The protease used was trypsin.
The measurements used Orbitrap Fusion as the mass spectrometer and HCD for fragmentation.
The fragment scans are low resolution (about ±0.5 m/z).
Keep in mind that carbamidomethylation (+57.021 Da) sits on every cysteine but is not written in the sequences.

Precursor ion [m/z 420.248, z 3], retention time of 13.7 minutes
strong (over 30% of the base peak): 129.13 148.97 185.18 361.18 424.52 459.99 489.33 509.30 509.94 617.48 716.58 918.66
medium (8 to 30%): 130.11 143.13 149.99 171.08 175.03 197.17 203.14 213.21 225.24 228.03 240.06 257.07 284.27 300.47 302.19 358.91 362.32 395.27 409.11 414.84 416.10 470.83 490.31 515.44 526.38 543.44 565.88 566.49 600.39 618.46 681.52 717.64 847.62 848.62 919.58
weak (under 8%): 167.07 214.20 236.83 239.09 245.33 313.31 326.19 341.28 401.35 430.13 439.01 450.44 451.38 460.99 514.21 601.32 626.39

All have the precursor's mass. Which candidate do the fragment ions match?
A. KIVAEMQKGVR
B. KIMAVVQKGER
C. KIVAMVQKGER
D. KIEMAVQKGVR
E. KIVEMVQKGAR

Best fit: C
Match counts for b and y ions: 9 for A, 10 for B, 16 for C, 3 for D and 10 for E.

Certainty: secure, 99%
Assigned peaks:
  175.03 y1
  225.24 b2-NH3
  245.33 y4^2+
  300.47 b8^3+ or y5-H2O^2+
  341.28 b3
  358.91 y6^2+
  361.18 y3
  362.32 y3 M+1
  424.52 y7^2+
  459.99 y8^2+
  489.33 y4
  490.31 y4 M+1
  509.30 y9^2+
  543.44 b5
  565.88 y10^2+
  617.48 y5
  618.46 y5 M+1
  716.58 y6
  717.64 y6 M+1
  847.62 y7
  848.62 y7 M+1
  918.66 y8
  919.58 y8 M+1